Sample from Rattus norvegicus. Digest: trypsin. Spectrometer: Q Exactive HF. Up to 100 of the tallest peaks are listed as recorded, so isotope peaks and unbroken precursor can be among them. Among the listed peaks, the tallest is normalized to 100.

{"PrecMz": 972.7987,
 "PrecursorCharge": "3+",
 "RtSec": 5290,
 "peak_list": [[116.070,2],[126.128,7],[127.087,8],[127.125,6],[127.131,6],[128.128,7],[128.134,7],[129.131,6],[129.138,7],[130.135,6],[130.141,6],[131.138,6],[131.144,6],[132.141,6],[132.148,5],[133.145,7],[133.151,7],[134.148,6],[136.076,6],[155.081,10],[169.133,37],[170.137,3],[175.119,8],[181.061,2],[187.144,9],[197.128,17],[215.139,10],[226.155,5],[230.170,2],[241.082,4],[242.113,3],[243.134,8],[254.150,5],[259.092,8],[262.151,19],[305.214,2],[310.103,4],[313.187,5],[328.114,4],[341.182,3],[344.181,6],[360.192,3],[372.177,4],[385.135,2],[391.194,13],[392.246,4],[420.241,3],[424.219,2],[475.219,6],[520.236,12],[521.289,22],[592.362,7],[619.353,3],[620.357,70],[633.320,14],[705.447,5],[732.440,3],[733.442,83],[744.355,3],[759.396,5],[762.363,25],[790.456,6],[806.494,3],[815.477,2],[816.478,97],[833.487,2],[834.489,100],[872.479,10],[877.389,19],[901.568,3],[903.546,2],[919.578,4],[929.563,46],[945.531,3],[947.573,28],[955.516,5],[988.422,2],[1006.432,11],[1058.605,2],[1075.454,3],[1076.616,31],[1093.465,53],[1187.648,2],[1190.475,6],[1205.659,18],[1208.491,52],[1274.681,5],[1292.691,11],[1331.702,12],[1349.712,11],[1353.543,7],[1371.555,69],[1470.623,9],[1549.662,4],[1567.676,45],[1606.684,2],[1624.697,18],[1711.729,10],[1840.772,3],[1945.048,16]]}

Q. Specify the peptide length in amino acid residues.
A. Length: 23 residues.

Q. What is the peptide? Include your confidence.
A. {"(tmtpro)-SEVITIEESGPVYDSEDELEESR": "confident"}

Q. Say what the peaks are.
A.
  126.13 tag reporter
  127.09 int(GP-CO)
  127.13 tag reporter
  127.13 tag reporter
  128.13 tag reporter
  128.13 tag reporter
  129.13 tag reporter
  129.14 tag reporter
  130.14 tag reporter
  130.14 tag reporter
  131.14 tag reporter
  131.14 tag reporter
  132.14 tag reporter
  132.15 tag reporter
  133.15 tag reporter
  133.15 tag reporter
  134.15 tag reporter
  136.08 imm Y
  155.08 int(GP)
  169.13 int(PV-CO)
  170.14 int(PV-CO) M+1
  175.12 y1
  187.14 int(IT-CO)
  197.13 int(PV)
  215.14 int(IT)
  241.08 int(EE-H2O)
  242.11 int(SGP)
  243.13 int(IE)
  254.15 int(GPV)
  259.09 int(EE)
  262.15 y2
  305.21 whole tag
  341.18 int(SGPV)
  344.18 int(TIE)
  360.19 int(PVY)
  372.18 int(IEE)
  391.19 y3
  392.25 b1
  475.22 int(PVYD)
  520.24 y4
  521.29 b2
  592.36 a3
  620.36 b3
  633.32 y5
  705.45 a4
  733.44 b4
  744.36 y6-H2O
  762.36 y6
  806.49 a5
  816.48 b5-H2O
  834.49 b5
  877.39 y7
  919.58 a6
  929.56 b6-H2O
  947.57 b6
  988.42 y8-H2O
  1006.43 y8
  1058.61 b7-H2O
  1075.45 y9-H2O
  1076.62 b7
  1093.47 y9
  1187.65 b8-H2O
  1190.48 y10-H2O
  1205.66 b8
  1208.49 y10
  1274.68 b9-H2O
  1292.69 b9
  1331.70 b10-H2O
  1349.71 b10
  1353.54 y11-H2O
  1371.56 y11
  1470.62 y12
  1549.66 y13-H2O
  1567.68 y13
  1606.68 y14-H2O
  1624.70 y14
  1711.73 y15
  1840.77 y16

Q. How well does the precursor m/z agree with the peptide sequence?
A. With a calculated m/z of 972.7984, the error comes to +0.4 ppm.

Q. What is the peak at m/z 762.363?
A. At m/z 762.363: y6, corresponding to the last 6 residues (ELEESR), charge 1+.

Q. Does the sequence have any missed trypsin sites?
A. No, none.

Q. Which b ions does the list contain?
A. b1, b2, b3, b4, b5, b6, b7, b8, b9 and b10.